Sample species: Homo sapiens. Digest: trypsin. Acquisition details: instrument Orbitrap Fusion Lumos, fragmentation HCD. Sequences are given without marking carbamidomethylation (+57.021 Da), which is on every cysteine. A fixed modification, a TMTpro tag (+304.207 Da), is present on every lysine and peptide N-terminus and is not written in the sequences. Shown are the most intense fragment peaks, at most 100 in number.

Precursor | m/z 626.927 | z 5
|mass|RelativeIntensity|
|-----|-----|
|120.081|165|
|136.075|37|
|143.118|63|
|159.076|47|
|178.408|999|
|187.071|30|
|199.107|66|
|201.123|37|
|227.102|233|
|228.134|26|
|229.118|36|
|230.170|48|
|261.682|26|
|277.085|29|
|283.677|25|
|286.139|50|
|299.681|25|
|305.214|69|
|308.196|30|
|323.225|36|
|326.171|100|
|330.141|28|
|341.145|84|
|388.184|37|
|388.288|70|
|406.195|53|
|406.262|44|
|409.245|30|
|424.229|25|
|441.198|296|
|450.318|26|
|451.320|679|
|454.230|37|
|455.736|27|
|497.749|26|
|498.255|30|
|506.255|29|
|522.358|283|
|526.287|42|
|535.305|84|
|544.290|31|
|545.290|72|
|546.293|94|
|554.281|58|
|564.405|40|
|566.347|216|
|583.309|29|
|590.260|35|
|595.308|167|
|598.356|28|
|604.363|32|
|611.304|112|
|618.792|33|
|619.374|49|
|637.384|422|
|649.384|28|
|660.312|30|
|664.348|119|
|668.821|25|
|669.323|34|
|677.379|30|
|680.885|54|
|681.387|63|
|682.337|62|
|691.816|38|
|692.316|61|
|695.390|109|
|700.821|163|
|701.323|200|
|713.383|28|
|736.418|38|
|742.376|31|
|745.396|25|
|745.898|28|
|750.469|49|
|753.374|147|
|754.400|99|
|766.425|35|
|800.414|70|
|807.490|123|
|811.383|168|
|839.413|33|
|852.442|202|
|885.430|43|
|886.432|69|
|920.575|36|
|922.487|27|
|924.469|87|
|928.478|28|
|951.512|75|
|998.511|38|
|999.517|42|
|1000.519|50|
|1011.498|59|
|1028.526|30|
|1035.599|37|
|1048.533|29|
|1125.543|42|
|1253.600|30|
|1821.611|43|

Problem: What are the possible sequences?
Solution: TEEM(ox)LSNQM(ox)LSGIPEVDLGIDAK
Reliability: secure, 99%
Next best: none found

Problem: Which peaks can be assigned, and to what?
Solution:
ion	m/z
y1	451.320
y2	522.358
y2^2	261.682
y3	637.384
y4	750.469
y5	807.490
y6	920.575
y7	1035.599
y10^2	680.885
b1	406.262
b2	535.305
b3	664.348
b4	811.383
b5	924.469
b6	1011.498
b7	1125.543
b8	1253.600
y3-18	619.374
internal-DLG	286.139
internal-PEV	326.171
internal-SNQ	330.141
internal-PEVD	441.198
internal-PEVDL	554.281
internal-PEVDLG	611.304
tag ion	305.214
y10^2+i	681.387

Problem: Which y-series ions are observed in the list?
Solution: y1, y2, y3, y4, y5, y6, y7 and y10.

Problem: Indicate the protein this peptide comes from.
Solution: Splicing factor C9orf78 (C9orf78, Q9NZ63), residues 161 to 183.

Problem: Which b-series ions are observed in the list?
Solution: b1, b2, b3, b4, b5, b6, b7 and b8.